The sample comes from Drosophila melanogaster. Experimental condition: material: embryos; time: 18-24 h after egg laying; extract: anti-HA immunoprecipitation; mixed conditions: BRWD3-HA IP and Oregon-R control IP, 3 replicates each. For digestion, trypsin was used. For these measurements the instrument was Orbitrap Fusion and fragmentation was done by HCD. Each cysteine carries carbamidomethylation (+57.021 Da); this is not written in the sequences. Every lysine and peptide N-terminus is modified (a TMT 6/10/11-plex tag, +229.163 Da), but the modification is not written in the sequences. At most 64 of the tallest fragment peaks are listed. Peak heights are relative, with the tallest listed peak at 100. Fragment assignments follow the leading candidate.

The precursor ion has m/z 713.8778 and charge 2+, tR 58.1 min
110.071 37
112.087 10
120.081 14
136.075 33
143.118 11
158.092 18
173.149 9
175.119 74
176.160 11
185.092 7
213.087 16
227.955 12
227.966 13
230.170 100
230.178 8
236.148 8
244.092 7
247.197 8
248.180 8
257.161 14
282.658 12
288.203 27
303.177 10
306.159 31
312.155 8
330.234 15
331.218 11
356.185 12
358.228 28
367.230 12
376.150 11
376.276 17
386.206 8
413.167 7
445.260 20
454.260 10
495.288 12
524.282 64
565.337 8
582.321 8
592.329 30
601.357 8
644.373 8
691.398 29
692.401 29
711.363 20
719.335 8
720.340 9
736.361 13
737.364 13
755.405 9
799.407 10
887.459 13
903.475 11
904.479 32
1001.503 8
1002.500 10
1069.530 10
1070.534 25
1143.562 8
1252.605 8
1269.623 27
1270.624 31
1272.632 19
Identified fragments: 112.087 imm R-NH3; 120.081 imm F; 136.075 imm Y; 158.092 y1-NH3; 175.119 y1; 230.170 tag ion; 257.161 y2-NH3; 312.155 internal VPD; 330.234 a1; 358.228 b1; 376.150 internal PDY; 445.260 b2; 524.282 y4; 592.329 b3; 691.398 b4; 719.335 y6-NH3; 736.361 y6; 903.475 b6; 1069.530 y9
Top candidate: QSFVPDYSVR (confidence 99%)
PTMs: only the fixed ones
Precursor error: -3.1 ppm
Backbone bonds with an ion: 6 of 9
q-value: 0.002
Protein: Unextended protein (uex, A0A0B7P9G0)
Residues whose order the peaks leave open: P5-D6, Y7-V9